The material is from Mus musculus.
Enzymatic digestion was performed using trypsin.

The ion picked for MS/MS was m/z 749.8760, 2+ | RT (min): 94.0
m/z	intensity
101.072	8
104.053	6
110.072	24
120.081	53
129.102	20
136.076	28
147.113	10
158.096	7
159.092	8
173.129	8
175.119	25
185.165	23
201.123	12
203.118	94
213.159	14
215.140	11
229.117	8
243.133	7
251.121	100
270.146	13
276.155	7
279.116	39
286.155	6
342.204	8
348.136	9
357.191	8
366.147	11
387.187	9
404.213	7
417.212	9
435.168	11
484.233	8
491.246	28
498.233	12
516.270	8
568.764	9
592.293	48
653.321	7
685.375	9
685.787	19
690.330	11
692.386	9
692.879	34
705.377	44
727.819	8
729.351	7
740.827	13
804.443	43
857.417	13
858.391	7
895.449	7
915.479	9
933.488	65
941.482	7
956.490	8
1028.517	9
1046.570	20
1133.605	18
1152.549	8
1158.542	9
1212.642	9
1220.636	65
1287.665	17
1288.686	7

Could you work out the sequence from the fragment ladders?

Precursor m/z = 749.8760, charge = 2+, neutral mass = 1497.737 Da.

y series read C-terminus first; origin at water plus a proton (19.018):
y1 147.113: +128.095 = K
y2 276.155: +129.042 = E
y3 404.213: +128.058 = Q
y4 491.246: +87.033 = S
y5 592.293: +101.047 = T
y6 705.377: +113.084 = L/I
y7 804.443: +99.066 = V
y8 933.488: +129.045 = E
y9 1046.570: +113.082 = L/I
y10 1133.605: +87.035 = S
y11 1220.636: +87.031 = S
Subtracting the last y ion from MH+: 278.11 = a gap that may be D + Y, or F + M (this step gives no order)

b ions in order from the N-terminus, measured from a proton (1.007):
b2 279.116: +278.109 = a gap that may be D + Y, or F + M (this step gives no order)
b3 366.147: +87.031 = S

From these steps alone: (278.109 Da)SSLEVLTSQEK. L = Leu or Ile.

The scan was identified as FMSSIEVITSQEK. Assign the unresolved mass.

The gap of 278.109 is FM, calculated 278.109.
The whole peptide comes to 1497.738 Da, against 1497.737 measured.

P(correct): 99%
What each peak is: 101.072 -> Q immonium | 104.053 -> M immonium | 120.081 -> F immonium | 129.102 -> y1-H2O | 147.113 -> y1 | 173.129 -> int(SI-CO) | 185.165 -> int(VI-CO) | 201.123 -> int(SI) | 213.159 -> int(VI) | 215.140 -> int(IT) | 229.117 -> int(EV) | 243.133 -> int(IE) | 251.121 -> a2 | 276.155 -> y2 | 279.116 -> b2 | 342.204 -> int(IEV) | 348.136 -> b3-H2O | 366.147 -> b3 | 387.187 -> y3-NH3 | 404.213 -> y3 | 435.168 -> b4-H2O | 491.246 -> y4 | 592.293 -> y5 | 705.377 -> y6 | 804.443 -> y7 | 915.479 -> y8-H2O | 933.488 -> y8 | 1046.570 -> y9 | 1133.605 -> y10 | 1220.636 -> y11